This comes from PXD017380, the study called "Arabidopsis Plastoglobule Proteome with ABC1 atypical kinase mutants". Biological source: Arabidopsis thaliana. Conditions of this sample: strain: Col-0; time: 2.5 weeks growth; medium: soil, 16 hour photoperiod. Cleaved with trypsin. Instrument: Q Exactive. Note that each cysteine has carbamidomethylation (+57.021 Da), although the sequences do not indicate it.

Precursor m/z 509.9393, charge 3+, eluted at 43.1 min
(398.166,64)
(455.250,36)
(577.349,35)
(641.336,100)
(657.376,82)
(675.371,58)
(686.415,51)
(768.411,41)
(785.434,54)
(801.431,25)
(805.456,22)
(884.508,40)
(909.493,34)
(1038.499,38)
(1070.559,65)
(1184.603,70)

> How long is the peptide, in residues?
13 amino acid residues.

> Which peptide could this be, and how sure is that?
VFPNGEVQYLHPK - secure, 99%

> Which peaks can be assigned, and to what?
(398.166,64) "PNGE internal"
(455.250,36) "?"
(577.349,35) "?"
(641.336,100) "y11++"
(657.376,82) "y5"
(675.371,58) "?"
(686.415,51) "?"
(768.411,41) "y6-NH3"
(785.434,54) "y6"
(801.431,25) "?"
(805.456,22) "?"
(884.508,40) "y7"
(909.493,34) "?"
(1038.499,38) "?"
(1070.559,65) "y9"
(1184.603,70) "y10"